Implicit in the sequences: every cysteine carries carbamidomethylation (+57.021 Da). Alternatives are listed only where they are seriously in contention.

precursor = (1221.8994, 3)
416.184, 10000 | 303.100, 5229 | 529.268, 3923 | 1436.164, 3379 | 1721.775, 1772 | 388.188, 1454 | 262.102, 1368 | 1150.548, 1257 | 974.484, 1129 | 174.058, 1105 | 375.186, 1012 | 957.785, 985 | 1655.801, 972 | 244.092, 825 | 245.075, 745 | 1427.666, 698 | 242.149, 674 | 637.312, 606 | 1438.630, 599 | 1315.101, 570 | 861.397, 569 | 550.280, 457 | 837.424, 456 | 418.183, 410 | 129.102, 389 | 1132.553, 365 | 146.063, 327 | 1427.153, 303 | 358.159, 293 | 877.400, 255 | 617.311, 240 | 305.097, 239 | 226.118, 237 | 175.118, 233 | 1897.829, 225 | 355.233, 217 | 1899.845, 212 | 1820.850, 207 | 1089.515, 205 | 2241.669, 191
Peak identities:
| m/z | ion |
|---|---|
| 175.118 | y1 +R |
| 550.280 | y4 +PFM |
| 637.312 | y5 +S |
| 837.424 | y7 +SI |
| 974.484 | y8 +H |
| 1089.515 | y9 +D |
| 1721.775 | y14 |
| 861.397 | y14^2 |
| 1820.850 | y15 +V |
| 1315.101 | y22^2 |
| 1436.164 | y24^2 +KN |
| 1427.153 | y24-H2O^2 |
| 1427.666 | y24-NH3^2 |
| 388.188 | b3-NH3 |
Putative peptide: (ac)-SFKEMKKNPMTNYTTVPQEFMDHSISPFMR (high, 90%)
Chemical formula: C162H247N41O48S4 | Precursor error: -7.3 ppm | Explained intensity: 27% | Taxon: Homo sapiens | Residues whose order the peaks leave open: S1-K6, K7-N8, P9-T15, P17-M21, S24-I25, P27-M29

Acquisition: Origin (species): Homo sapiens. Fragmentation technique: HCD.